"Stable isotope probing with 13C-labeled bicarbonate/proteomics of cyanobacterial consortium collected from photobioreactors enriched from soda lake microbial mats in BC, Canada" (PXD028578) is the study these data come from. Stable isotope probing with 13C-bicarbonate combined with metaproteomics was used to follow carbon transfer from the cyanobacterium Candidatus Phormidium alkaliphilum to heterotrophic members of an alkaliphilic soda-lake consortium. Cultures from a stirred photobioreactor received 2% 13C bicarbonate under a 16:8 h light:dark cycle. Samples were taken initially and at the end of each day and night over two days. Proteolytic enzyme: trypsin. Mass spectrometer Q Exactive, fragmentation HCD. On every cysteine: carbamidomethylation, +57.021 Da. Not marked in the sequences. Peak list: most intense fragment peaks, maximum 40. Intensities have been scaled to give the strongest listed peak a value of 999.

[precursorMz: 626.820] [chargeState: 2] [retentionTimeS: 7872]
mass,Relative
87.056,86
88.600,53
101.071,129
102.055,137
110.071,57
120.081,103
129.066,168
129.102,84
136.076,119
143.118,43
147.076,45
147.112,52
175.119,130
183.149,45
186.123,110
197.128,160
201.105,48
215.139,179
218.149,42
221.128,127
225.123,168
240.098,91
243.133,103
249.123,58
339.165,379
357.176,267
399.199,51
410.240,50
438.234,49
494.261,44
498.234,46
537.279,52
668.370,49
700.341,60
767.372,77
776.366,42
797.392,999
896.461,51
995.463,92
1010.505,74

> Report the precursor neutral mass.
The value is 1251.625 Da, the product of (m/z − 1.00728) and 2.

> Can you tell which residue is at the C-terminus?
That is arginine (R).

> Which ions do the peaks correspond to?
imm N: 87.056
imm Q: 101.071
a1+: 102.055
imm F: 120.081
imm Y: 136.076
y1+: 175.119
VP internal: 197.128
a2+: 215.139
b2-H2O+: 225.123
b2+: 243.133
b3-H2O+: 339.165
b3+: 357.176
y6++: 399.199
b4-H2O+: 438.234
y4+: 537.279
y5+: 700.341
y6+: 797.392
y7+: 896.461
y8+: 1010.505

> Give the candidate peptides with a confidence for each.
ELNVPYFSQR
Probability correct: 0.99
Alternative assignments: -

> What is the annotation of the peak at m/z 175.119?
Ion y1+ is the peak at m/z 175.119: the last residue (R), charge 1+.